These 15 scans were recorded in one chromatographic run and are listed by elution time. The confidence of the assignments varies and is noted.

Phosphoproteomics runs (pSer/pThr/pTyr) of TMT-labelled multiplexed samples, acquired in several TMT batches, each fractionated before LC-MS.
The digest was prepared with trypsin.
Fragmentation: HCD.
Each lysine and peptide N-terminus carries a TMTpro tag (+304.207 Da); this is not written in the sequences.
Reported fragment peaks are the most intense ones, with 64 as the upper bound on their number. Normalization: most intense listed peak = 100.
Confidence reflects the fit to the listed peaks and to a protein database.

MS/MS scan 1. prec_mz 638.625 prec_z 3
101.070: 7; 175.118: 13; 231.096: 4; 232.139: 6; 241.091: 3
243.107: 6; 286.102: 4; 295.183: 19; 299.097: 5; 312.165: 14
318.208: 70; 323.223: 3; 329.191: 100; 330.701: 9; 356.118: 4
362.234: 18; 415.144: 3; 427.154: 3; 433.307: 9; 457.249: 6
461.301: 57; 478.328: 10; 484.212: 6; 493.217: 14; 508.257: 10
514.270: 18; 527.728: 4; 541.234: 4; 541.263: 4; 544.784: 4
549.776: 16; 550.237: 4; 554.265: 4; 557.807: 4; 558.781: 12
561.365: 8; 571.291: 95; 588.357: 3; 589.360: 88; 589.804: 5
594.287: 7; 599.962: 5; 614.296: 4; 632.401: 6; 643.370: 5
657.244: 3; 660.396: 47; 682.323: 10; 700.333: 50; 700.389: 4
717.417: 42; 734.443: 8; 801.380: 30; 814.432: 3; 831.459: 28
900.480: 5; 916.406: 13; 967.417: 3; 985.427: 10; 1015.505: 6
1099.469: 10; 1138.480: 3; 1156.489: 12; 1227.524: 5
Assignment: GVQAGNS(ph)DTEGGQPGR
Posterior probability: 99%
Also possible: -
Peaks accounted for:
ion	m/z
y3	329.19
y6	571.29
b3	589.36
b2	461.30
y7	700.33
b4	660.40
b5	717.42
y8	801.38
b6	831.46
b1	362.23
y5	514.27
y10-H3PO4++	493.22
y3-NH3	312.17
y9	916.41
y1	175.12
y12-H3PO4	1156.49
y7-H2O	682.32
y11-H3PO4	1099.47
y10-H3PO4	985.43
a2	433.31
a3	561.37
Q immonium	101.07
y4	457.25
internal AGN	243.11
b8-H3PO4	1015.51
y2	232.14
a4	632.40
b4-NH3	643.37
b7-H3PO4	900.48
y13-H3PO4	1227.52
b5-NH3	700.39
y11-H3PO4++	550.24
y6-NH3	554.27
internal TE	231.10
b6-NH3	814.43

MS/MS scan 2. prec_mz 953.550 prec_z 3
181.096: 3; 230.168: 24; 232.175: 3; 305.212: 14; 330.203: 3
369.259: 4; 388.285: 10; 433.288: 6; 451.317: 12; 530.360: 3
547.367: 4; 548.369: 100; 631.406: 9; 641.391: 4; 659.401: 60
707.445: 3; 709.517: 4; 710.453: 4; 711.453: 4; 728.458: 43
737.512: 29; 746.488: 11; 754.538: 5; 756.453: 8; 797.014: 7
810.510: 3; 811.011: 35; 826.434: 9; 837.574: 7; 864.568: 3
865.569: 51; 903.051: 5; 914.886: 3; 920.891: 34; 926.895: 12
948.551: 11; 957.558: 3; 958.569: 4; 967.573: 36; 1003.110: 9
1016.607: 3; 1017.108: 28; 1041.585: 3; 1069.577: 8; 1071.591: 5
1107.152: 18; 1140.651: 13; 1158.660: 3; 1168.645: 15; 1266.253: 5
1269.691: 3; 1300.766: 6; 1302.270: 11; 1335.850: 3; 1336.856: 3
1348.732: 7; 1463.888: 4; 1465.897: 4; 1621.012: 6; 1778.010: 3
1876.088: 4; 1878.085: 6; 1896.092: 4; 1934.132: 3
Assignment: KQPPKEPSEVPT(ph)PK
Posterior probability: 99%
Also possible: -
Peaks accounted for:
ion	m/z
y2	548.37
internal PKE	659.40
b2	865.57
y4-H3PO4	728.46
b9++	967.57
b6++	811.01
parent-H3PO4+++	920.89
b1	737.51
b10++	1017.11
b12-H3PO4++	1107.15
intact tag	305.21
y8-H3PO4	1140.65
y1	451.32
b5++	746.49
y12-H3PO4++	948.55
y3-H3PO4	631.41
y4	826.43
internal PPKE	756.45
a2	837.57
b2++	433.29
b6	1621.01
b8++	903.05
y12-H3PO4	1896.09
a1	709.52
b9-H2O++	958.57
internal PKE-H2O	641.39
b1++	369.26
b9	1934.13
y9-H3PO4	1269.69
y2-H2O	530.36

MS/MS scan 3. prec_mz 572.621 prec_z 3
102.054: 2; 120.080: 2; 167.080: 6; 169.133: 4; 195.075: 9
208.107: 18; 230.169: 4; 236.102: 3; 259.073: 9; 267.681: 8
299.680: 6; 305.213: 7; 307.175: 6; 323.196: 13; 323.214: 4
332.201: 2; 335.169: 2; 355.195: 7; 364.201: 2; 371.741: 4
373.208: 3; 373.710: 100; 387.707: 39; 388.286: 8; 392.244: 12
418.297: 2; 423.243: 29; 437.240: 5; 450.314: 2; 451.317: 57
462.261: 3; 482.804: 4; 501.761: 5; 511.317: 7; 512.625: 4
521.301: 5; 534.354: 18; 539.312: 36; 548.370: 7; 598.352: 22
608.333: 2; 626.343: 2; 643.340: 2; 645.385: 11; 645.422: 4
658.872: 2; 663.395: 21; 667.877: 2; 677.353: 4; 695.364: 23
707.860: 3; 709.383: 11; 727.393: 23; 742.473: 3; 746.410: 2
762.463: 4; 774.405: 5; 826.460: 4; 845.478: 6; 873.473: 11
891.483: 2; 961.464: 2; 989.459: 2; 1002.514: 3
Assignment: SFSS(ph)PVEM(ox)K
Posterior probability: 99%
Also possible: -
Peaks accounted for:
ion	m/z
y1	451.32
b2	539.31
y3	727.39
b4-H3PO4	695.36
y2	598.35
y3-CH4SO	663.40
y2-CH4SO	534.35
b1	392.24
y3-H2O	709.38
y2-CH4SO++	267.68
a2	511.32
intact tag	305.21
y3-H2O++	355.20
y2++	299.68
b2-H2O	521.30
y4	826.46
y4-CH4SO	762.46
y5++	462.26
b3	626.34
E immonium	102.05
b6-H3PO4	891.48
b6	989.46
b3-H2O	608.33
y3++	364.20
y3-CH4SO++	332.20
F immonium	120.08
a6	961.46

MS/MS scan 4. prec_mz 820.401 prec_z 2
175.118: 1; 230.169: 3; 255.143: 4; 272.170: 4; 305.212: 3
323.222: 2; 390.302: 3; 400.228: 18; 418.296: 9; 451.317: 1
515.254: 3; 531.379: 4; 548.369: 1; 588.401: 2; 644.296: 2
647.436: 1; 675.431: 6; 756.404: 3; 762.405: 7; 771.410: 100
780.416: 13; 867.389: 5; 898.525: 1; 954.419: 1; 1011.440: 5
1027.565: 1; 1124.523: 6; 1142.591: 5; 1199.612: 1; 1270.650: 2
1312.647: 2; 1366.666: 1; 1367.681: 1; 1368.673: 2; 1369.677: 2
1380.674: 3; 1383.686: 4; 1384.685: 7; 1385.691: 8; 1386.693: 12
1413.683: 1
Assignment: LLGSPGS(ph)EDGAPR
Posterior probability: 95%
Also possible: -
Peaks accounted for:
ion	m/z
parent-H3PO4++	771.41
y4	400.23
b1	418.30
b4	675.43
y12-H3PO4	1124.52
y9-H3PO4	867.39
y11-H3PO4	1011.44
b9-H3PO4	1142.59
y2-NH3	255.14
b2	531.38
y2	272.17
a1	390.30
intact tag	305.21
y5	515.25
b11-H3PO4	1270.65
b3	588.40
y6	644.30
y1	175.12
a4	647.44
b8-H3PO4	1027.57
y10-H3PO4	954.42
b10-H3PO4	1199.61
b7-H3PO4	898.53

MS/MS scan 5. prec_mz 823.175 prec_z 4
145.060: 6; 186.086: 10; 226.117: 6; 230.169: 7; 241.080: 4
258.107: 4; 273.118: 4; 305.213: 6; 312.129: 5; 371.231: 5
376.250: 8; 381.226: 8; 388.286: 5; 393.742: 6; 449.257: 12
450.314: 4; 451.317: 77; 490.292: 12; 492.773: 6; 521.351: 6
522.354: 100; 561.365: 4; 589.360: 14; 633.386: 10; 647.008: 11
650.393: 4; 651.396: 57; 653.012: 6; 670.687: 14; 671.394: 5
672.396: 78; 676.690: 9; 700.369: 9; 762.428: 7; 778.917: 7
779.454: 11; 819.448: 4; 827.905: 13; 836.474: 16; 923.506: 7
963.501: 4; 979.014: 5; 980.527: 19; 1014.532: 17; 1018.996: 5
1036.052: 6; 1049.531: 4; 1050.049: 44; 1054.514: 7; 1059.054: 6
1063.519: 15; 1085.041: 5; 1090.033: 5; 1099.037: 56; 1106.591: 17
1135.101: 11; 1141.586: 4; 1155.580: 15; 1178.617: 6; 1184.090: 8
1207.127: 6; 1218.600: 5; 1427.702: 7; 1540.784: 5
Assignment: ANVT(ph)PQSSSELRPTTTAALGSGQEAK
Posterior probability: 98%
Also possible: -
Peaks accounted for:
ion	m/z
y2	522.35
b4-H3PO4	672.40
y1	451.32
y3	651.40
b18++	1099.04
b18-H3PO4++	1050.05
y7	980.53
b19-H3PO4++	1106.59
b17-H3PO4++	1014.53
y5	836.47
b19++	1155.58
b17++	1063.52
b3	589.36
b12++	827.91
b2	490.29
b20-H3PO4++	1135.10
y4	779.45
internal GQ	186.09
y3-H2O	633.39
y4-H2O++	381.23
b20++	1184.09
b1	376.25
y6	923.51
b12-H3PO4++	778.92
b17-H2O++	1054.51
y4-NH3	762.43
b22-H3PO4++	1207.13
internal PQ	226.12
intact tag	305.21
b21-H3PO4++	1178.62
internal GS	145.06
b18-H2O++	1090.03
b16-H3PO4++	979.01
b16-H2O++	1019.00
b21-H2O++	1218.60
internal SGQ	273.12
y5-NH3	819.45
y7-NH3	963.50
internal QE	258.11
a3	561.37

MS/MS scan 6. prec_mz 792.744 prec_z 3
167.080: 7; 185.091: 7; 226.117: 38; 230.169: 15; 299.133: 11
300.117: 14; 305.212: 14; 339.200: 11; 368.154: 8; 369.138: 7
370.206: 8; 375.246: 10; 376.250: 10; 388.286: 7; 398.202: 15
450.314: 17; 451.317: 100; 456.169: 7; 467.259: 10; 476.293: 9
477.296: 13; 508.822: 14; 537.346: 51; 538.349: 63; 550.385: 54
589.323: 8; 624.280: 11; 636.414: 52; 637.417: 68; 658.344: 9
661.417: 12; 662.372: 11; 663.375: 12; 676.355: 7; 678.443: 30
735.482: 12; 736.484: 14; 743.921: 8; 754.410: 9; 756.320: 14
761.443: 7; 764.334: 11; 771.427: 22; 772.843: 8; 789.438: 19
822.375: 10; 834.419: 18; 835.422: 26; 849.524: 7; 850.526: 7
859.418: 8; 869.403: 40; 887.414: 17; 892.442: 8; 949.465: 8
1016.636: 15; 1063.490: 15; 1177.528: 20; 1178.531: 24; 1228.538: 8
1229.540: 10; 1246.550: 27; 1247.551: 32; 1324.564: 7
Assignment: SS(ph)QSLPSDSSPQLQVK
Posterior probability: 70%
Also possible: S(ph)SQSLPSDSSPQLQVK, 20%
The fragments leave the site open.
Peaks accounted for for the first candidate:
ion	m/z
y1	451.32
y2	550.39
b5-H2O	869.40
y3	678.44
b5-H3PO4	789.44
b5	887.41
y6	1016.64
internal PSD	300.12
b4-H2O	756.32
y6++	508.82
intact tag	305.21
y3-NH3	661.42
internal PQL	339.20
internal PQLQ	467.26
internal QLQ	370.21
b3-H3PO4	589.32
a5	859.42
b4-H3PO4	676.36

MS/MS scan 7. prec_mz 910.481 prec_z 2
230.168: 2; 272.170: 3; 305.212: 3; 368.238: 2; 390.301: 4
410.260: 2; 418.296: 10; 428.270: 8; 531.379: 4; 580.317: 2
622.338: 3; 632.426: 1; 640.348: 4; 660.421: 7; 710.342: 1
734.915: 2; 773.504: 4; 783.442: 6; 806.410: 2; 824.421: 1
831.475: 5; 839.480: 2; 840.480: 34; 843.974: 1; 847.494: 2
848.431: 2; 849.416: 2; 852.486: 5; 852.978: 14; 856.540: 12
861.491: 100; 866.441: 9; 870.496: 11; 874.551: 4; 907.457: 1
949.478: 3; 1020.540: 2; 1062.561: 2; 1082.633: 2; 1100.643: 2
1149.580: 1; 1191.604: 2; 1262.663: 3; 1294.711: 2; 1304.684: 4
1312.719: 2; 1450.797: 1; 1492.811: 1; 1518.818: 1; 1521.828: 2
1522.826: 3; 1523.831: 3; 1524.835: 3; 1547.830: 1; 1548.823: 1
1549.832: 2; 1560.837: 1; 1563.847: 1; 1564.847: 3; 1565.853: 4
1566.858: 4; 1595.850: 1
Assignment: ILELT(ph)PEPDRPR
Posterior probability: 95%
Also possible: -
Peaks accounted for:
ion	m/z
parent-H3PO4++	861.49
b5-H3PO4	856.54
b1	418.30
y7	866.44
y3	428.27
b3	660.42
y11-H3PO4	1304.68
b4	773.50
b2	531.38
a1	390.30
y5	640.35
y2	272.17
y8-H3PO4	949.48
y5-H2O	622.34
intact tag	305.21
y7-H2O	848.43
y9-H3PO4	1062.56
b9-H3PO4	1294.71
y3-H2O	410.26
y7-NH3	849.42
y10-H3PO4	1191.60
b7-H3PO4	1082.63
a3	632.43

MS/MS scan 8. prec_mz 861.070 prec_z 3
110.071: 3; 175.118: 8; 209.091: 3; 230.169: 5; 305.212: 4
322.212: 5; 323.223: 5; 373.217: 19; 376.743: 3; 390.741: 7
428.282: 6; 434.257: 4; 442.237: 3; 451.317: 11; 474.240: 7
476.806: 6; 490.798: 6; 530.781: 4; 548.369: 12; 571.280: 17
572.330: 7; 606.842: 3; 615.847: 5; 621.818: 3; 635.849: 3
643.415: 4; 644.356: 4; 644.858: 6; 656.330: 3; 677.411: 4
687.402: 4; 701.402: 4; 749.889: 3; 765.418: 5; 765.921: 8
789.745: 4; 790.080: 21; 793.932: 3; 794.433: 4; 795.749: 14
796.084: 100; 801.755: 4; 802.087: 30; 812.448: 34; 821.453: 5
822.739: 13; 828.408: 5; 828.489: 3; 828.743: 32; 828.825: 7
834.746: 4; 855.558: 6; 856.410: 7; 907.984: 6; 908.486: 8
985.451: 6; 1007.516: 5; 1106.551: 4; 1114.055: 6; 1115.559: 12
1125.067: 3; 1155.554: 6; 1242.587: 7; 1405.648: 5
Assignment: RIS(ph)HSLYSGIEGLDES(ph)PTR
Posterior probability: 95%
Also possible: -
Peaks accounted for:
ion	m/z
y3	373.22
y5-H3PO4	571.28
y1	175.12
b11-H3PO4++ iso1	765.92
b14-H3PO4++ iso1	908.49
y8-H3PO4	856.41
b4-H3PO4++	390.74
b7-H3PO4++	572.33
b5-H2O++	474.24
y12-H3PO4	1242.59
y9-H3PO4	985.45
b14-H3PO4++	907.98
b9-H3PO4++ iso1	644.86
b6-H3PO4++	490.80
y11-H3PO4	1155.55
parent-H3PO4+++	828.41
y13-H3PO4	1405.65
b8-H3PO4++	615.85
b3-H3PO4++	322.21
b11-H3PO4++	765.42
b9-H3PO4++	644.36
b12-H3PO4++ iso1	794.43
b5-H3PO4++	434.26
intact tag	305.21
b6-H2O++	530.78
b3-H3PO4	643.42
b12-H3PO4++	793.93
b8-NH3++	656.33
H immonium	110.07
y4-H3PO4	442.24
b10++	749.89

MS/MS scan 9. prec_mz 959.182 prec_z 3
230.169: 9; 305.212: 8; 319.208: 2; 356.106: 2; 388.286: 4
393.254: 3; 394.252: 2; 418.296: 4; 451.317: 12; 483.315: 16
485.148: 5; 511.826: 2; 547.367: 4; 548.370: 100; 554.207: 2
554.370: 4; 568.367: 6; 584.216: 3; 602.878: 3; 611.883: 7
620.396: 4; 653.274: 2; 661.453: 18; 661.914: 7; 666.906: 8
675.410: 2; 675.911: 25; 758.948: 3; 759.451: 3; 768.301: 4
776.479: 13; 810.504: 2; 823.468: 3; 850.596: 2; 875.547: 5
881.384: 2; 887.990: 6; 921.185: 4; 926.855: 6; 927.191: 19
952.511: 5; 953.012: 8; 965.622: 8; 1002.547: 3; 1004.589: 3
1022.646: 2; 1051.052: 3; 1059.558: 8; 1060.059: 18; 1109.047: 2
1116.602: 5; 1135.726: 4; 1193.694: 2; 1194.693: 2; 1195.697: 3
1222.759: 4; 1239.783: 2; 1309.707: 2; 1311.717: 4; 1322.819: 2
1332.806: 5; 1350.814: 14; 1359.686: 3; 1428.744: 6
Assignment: LKNGLSQPS(ph)EEEVDIPK
Posterior probability: 85%
Also possible: -
Peaks accounted for:
ion	m/z
y2	548.37
y3	661.45
y4	776.48
y1	451.32
intact tag	305.21
b7-NH3++	666.91
y10-H3PO4	1428.74
y5	875.55
b7-NH3	1332.81
y7-NH3	1116.60
b1	418.30
y4-NH3	759.45
b6-NH3++	602.88
y6	1004.59
b2	850.60

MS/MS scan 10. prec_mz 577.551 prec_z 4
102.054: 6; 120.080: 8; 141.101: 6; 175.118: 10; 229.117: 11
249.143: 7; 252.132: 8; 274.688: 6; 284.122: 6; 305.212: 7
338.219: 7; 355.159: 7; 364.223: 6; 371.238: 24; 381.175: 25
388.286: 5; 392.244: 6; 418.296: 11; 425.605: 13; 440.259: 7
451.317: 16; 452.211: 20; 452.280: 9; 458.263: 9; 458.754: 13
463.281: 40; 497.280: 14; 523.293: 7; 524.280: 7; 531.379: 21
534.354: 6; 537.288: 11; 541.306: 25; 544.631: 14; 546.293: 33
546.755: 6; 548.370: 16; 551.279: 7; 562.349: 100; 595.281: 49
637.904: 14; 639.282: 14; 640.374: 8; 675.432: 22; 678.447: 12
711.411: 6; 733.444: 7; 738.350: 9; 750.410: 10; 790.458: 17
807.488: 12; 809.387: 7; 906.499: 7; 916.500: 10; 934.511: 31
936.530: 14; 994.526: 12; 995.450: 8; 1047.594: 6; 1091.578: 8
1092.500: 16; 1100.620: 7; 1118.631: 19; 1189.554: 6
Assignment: SAVLDSGLAPPGEAVTS(ph)PVR
Posterior probability: 95%
Also possible: SAVLDSGLAPPGEAVT(ph)SPVR, 5%
The fragments leave the site open.
Peaks accounted for for the first candidate:
ion	m/z
b3	562.35
y11++	595.28
b2	463.28
y11-H3PO4++	546.29
b7	934.51
internal PPGE	381.18
y5-H3PO4	541.31
y3	371.24
b4	675.43
internal PPGEA	452.21
b9	1118.63
b5	790.46
y10	1092.50
y5	639.28
y10-H3PO4	994.53
internal LD	229.12
y1	175.12
b7-H2O	916.50
y6	738.35
y9	995.45
y11-H3PO4	1091.58
y6-H3PO4	640.37
internal PPG	252.13
b9-H2O	1100.62
intact tag	305.21
internal PGEA	355.16
y4-H3PO4	440.26
y7	809.39
internal PPGEAV	551.28
E immonium	102.05
y10++	546.76
b1	392.24
a3	534.35
b8	1047.59
y11	1189.55
y7-H3PO4	711.41
internal PGE	284.12

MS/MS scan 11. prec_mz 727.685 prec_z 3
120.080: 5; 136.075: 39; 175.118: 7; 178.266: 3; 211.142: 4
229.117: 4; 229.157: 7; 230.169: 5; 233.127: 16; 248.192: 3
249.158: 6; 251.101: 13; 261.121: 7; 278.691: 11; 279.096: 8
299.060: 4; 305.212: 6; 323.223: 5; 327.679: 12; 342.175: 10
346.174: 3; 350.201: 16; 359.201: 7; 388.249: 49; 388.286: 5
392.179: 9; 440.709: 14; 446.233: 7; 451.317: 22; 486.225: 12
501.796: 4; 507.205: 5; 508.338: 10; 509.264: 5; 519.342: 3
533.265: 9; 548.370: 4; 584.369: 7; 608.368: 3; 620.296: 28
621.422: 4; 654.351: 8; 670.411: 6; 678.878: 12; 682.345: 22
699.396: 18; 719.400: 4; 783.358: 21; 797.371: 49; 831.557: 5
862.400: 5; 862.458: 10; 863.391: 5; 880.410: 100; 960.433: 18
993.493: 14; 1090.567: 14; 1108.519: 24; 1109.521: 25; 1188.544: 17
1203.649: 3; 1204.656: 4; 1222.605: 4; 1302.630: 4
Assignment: T(ph)PVDYIDLPYSSSPSR
Posterior probability: 99%
Also possible: -
Peaks accounted for:
ion	m/z
y8	880.41
b4	797.37
Y immonium	136.08
y6	620.30
y10 iso1	1109.52
y10	1108.52
b3	682.35
y7	783.36
b4-H3PO4	699.40
b5	960.43
b7	1188.54
internal PY-CO	233.13
y8++	440.71
y9	993.49
b7-H3PO4	1090.57
internal YS	251.10
b1	486.23
b5-H3PO4	862.46
y3-NH3	342.18
y5	533.27
y7++	392.18
internal DY	279.10
a3	654.35
b3-H3PO4	584.37
y1	175.12
internal PY	261.12
y4	446.23
y3	359.20
intact tag	305.21
y8-H2O	862.40
internal DYID	507.21
y8-NH3	863.39
b8-H3PO4 iso1	1204.66
internal LP	211.14
internal ID	229.12
b8-H3PO4	1203.65

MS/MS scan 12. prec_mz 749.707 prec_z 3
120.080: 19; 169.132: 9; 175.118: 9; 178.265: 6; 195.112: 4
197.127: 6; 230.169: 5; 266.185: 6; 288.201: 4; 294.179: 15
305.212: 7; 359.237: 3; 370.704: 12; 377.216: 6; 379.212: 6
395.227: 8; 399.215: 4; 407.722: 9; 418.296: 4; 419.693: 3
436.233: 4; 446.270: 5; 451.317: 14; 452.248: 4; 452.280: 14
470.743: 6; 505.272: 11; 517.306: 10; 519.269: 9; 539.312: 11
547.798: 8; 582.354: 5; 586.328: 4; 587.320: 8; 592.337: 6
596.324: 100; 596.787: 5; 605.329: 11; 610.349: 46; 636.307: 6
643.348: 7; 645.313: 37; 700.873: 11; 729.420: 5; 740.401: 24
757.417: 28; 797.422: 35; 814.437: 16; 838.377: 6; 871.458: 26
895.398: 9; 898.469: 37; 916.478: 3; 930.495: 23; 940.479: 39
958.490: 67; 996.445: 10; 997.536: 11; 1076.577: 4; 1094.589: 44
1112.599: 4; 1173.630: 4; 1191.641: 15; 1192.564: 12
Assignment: FSAFGGSPPVTGPGS(ph)ASALR
Posterior probability: 98%
Also possible: -
Peaks accounted for:
ion	m/z
y13-H3PO4++	596.32
b7	958.49
b3	610.35
y12-H3PO4	1094.59
b7-H2O	940.48
y10-H3PO4	898.47
y13++	645.31
y9-H3PO4	797.42
b4	757.42
b6	871.46
y8-H3PO4	740.40
a7	930.50
F immonium	120.08
b5	814.44
y13-H3PO4	1191.64
internal PPV	294.18
b1	452.28
y12	1192.56
y8-H3PO4++	370.70
b2	539.31
y11-H3PO4	997.54
y5	517.31
y10	996.45
internal PV-CO	169.13
y9	895.40
y1	175.12
internal PPVT	395.23
y12-H3PO4++	547.80
y7-H3PO4	643.35
intact tag	305.21
b3-H2O	592.34
internal PV	197.13
y8	838.38
y13-H2O++	636.31
y4	446.27
y12++	596.79
a3	582.35
a4	729.42
y6-H3PO4	586.33
internal PPVTG	452.25
y9-H3PO4++	399.22
internal PP	195.11
y2	288.20
y3	359.24
y8++	419.69

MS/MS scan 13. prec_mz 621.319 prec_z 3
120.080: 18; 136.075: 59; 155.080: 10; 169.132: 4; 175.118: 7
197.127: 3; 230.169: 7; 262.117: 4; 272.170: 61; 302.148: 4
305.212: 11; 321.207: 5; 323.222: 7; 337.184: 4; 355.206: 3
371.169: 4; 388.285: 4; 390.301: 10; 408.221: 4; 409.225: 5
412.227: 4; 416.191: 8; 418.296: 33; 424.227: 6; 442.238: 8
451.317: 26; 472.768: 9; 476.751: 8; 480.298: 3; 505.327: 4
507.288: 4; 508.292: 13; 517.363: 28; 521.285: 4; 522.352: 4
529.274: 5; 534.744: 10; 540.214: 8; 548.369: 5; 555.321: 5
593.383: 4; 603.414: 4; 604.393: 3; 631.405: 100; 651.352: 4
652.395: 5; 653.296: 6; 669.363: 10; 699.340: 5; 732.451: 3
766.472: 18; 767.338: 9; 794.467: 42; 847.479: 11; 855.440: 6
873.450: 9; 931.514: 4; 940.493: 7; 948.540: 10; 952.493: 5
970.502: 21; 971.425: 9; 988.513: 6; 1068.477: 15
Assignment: LVNYPGFNIST(ph)PR
Posterior probability: 95%
Also possible: LVNYPGFNIS(ph)TPR, 5%
The fragments leave the site open.
Peaks accounted for for the first candidate:
ion	m/z
b3	631.41
y2	272.17
Y immonium	136.08
b4	794.47
b1	418.30
b2	517.36
y9-H3PO4	970.50
a4	766.47
F immonium	120.08
y9	1068.48
intact tag	305.21
internal PG	155.08
b6	948.54
a1	390.30
y6-H3PO4	669.36
y9++	534.74
y8-H3PO4	873.45
y6	767.34
y8	971.43
y4	540.21
internal PGFN	416.19
y4-H3PO4	442.24
y1	175.12
y5	653.30
y5-H3PO4	555.32
internal PGFNI	529.27
internal PGF	302.15
a3	603.41
internal FN	262.12
b6-NH3	931.51
y3-H3PO4	355.21

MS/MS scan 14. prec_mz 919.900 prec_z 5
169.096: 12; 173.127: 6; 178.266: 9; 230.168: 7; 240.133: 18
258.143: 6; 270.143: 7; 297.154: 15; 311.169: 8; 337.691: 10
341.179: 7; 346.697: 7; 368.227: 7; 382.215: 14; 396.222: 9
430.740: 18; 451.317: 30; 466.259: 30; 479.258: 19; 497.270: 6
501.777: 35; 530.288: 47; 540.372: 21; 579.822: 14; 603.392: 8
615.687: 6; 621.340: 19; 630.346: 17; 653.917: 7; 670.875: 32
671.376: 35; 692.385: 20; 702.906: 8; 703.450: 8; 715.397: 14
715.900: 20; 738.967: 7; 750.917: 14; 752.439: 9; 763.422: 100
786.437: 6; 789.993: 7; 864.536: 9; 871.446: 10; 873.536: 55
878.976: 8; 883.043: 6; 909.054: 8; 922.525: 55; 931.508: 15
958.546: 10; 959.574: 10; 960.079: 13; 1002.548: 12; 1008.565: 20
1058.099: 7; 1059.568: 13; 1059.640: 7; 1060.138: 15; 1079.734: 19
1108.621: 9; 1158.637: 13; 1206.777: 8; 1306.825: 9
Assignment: SATQAPAAGVTVAAATTSTMSTVTVTAPATAVTGS(ph)PVKK
Posterior probability: 85%
Also possible: -
Peaks accounted for:
ion	m/z
b5	763.42
y12++	922.53
y12-H3PO4++	873.54
y1	451.32
y4++	540.37
y14++	1008.57
b4	692.39
y4	1079.73
internal APA	240.13
y16-H3PO4++ iso1	1060.14
internal QAP	297.15
b7	931.51
y14-H3PO4++ iso1	960.08
b9	1059.57
b10	1158.64
b8	1002.55
internal AP	169.10
y14-H3PO4++	959.57
y8++	752.44
y7-H3PO4	1306.83
y16++	1108.62
internal PAAGV	396.22
y6-H3PO4++	603.39
internal APAA	311.17
y13-H3PO4++	909.05
y7++	702.91
y8-H3PO4++	703.45
internal TAPA	341.18
y7-H3PO4++	653.92
internal TAP	270.14
y16-H3PO4++	1059.64
y9-H3PO4++	738.97
y15++	1058.10
internal GVT	258.14
internal PAAGVT	497.27

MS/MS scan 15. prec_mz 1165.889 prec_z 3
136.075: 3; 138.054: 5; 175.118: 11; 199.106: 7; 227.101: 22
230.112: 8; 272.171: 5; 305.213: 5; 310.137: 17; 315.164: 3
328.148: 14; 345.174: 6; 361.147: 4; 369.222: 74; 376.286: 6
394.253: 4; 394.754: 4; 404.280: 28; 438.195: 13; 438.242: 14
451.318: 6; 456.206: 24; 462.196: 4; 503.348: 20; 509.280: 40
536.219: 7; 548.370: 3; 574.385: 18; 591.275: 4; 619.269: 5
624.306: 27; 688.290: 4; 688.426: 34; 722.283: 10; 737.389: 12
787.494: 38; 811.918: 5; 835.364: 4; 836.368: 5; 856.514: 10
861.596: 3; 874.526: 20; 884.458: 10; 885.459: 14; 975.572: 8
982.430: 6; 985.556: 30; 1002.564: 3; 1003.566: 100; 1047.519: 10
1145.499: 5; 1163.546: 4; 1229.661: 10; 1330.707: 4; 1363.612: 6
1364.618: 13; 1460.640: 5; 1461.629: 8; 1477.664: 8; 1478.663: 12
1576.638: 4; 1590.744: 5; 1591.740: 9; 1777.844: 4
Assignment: VVANVSEPETQYSVLNSNDYFIDAS(ph)PPR
Posterior probability: 99%
Also possible: -
Peaks accounted for:
ion	m/z
b7	1003.57
y3	369.22
y5-H3PO4	509.28
b5	787.49
b4	688.43
b7-H2O	985.56
b1	404.28
y6-H3PO4	624.31
internal PETQ	456.21
internal EP	227.10
b2	503.35
b6	874.53
b3	574.39
internal PET-H2O	310.14
y4-H3PO4	438.24
internal PET	328.15
y7-H3PO4	737.39
y13-H3PO4 iso1	1478.66
y1	175.12
b9	1229.66
y9-H3PO4	1047.52
y8-H3PO4	884.46
y6	722.28
b6-H2O	856.51
y14-H3PO4 iso1	1591.74
y13-H3PO4	1477.66
a7	975.57
y25++	1461.63
internal TQ	230.11
internal EP-CO	199.11
y4	536.22
a1	376.29
y8	982.43
y12-H3PO4	1363.61
y9	1145.50
internal PETQY	619.27
y14-H3PO4	1590.74
intact tag	305.21
y2	272.17
y7	835.36
b10	1330.71
Y immonium	136.08
internal LNS	315.16